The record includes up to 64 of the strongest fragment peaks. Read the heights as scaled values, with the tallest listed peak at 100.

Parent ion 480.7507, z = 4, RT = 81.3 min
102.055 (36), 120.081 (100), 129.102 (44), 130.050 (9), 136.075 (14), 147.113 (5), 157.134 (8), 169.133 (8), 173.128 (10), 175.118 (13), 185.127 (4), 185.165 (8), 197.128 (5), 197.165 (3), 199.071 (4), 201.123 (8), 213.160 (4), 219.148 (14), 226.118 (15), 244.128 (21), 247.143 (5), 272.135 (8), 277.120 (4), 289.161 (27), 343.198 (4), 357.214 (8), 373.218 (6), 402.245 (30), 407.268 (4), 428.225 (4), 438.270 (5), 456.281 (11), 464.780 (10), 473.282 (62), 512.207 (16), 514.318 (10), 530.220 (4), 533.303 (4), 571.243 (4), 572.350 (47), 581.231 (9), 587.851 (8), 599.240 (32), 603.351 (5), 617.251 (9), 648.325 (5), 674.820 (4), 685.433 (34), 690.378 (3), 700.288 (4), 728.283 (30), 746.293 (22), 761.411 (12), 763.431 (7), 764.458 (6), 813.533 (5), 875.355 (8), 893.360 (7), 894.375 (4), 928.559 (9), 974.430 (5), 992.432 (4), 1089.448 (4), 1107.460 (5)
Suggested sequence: EERDSEFVDKLVAINR 99%
Mods: none; Chemical formula: C82H134N24O29; Monoisotopic mass: 1918.9749 Da; Error: -0.6 ppm; Bond coverage: 12 of 15
Fragment annotation:
102.055 36 a1
120.081 100 immonium F
129.102 44 ?
130.050 9 ?
136.075 14 ?
147.113 5 ?
157.134 8 internal-AI-CO
169.133 8 ?
173.128 10 ?
175.118 13 y1
185.127 4 internal-AI
185.165 8 internal-LV-CO
197.128 5 ?
197.165 3 ?
199.071 4 ?
201.123 8 ?
213.160 4 internal-LV
219.148 14 internal-FV-CO
226.118 15 ?
244.128 21 internal-DK
247.143 5 internal-FV
272.135 8 y2-NH3
277.120 4 internal-EF
289.161 27 y2
343.198 4 internal-VDK
357.214 8 internal-DKL
373.218 6 ?
402.245 30 y3
407.268 4 y7^2
428.225 4 ?
438.270 5 ?
456.281 11 internal-VDKL
464.780 10 y8^2
473.282 62 y4
512.207 16 b4-H2O
514.318 10 y9^2
530.220 4 b4
533.303 4 ?
571.243 4 ?
572.350 47 y5
581.231 9 ?
587.851 8 y10^2
599.240 32 b5-H2O
603.351 5 ?
617.251 9 b5
648.325 5 ?
674.820 4 b11^2
685.433 34 y6
690.378 3 ?
700.288 4 ?
728.283 30 b6-H2O
746.293 22 b6
761.411 12 ?
763.431 7 ?
764.458 6 ?
813.533 5 y7
875.355 8 b7-H2O
893.360 7 b7
894.375 4 ?
928.559 9 y8
974.430 5 ?
992.432 4 b8
1089.448 4 b9-H2O
1107.460 5 b9

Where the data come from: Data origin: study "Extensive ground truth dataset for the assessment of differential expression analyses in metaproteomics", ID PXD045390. Peptides were produced with trypsin as the protease. MS instrument: Orbitrap Exploris 480 | fragmentation: HCD.